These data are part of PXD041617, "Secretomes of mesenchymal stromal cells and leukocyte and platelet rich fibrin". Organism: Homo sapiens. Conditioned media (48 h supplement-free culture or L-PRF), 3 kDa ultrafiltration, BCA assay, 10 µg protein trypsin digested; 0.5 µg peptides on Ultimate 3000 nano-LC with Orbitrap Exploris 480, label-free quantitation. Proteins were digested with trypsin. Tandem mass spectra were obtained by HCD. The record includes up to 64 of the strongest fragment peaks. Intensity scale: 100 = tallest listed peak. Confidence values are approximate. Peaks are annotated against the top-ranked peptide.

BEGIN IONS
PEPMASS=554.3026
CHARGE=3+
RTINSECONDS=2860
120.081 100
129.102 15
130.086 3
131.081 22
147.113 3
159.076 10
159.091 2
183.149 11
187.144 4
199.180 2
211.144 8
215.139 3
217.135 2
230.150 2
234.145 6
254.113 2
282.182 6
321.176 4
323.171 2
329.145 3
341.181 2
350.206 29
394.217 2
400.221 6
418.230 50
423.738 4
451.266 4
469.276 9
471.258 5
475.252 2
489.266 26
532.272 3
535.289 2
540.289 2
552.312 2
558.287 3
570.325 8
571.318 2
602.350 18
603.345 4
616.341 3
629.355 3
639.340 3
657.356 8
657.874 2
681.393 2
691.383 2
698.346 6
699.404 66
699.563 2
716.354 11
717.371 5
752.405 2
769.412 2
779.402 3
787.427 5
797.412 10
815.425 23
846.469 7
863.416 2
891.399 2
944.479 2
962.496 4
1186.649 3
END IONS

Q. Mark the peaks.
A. 120.081: imm F, 699.404: y7, 418.230: y4, 350.206: y7++, 489.266: y5, 815.425: b9, 131.081: a2, 602.350: y6, 129.102: y1-H2O, 183.149: int(PL-CO), 716.354: b8, 159.076: b2, 797.412: b9-H2O, 211.144: int(PL), 846.469: y8, 698.346: b8-H2O, 234.145: y2, 282.182: int(PLA), 400.221: y4-H2O, 471.258: y5-H2O, 787.427: y16++, 962.496: b10, 321.176: y3, 423.738: y8++, 532.272: b6, 130.086: y1-NH3, 147.113: y1, 329.145: b4-H2O, 1186.649: y12, 475.252: b5, 341.181: int(GPSV), 230.150: int(TK), 657.874: y13++, 944.479: b10-H2O, 681.393: y7-H2O

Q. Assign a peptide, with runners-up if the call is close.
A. SASTKGPSVFPLAPSSK (0.99)

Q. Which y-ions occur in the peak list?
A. y1, y2, y3, y4, y5, y6, y7, y8, y12, y13 and y16.

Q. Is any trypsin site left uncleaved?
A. No cut occurred after K5, so the count is 1.

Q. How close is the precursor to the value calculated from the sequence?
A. The mass error is +1.7 ppm, as the calculated m/z is 554.3017.

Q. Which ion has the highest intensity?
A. The ion observed at m/z 120.081 is imm F. It represents the immonium ion of phenylalanine.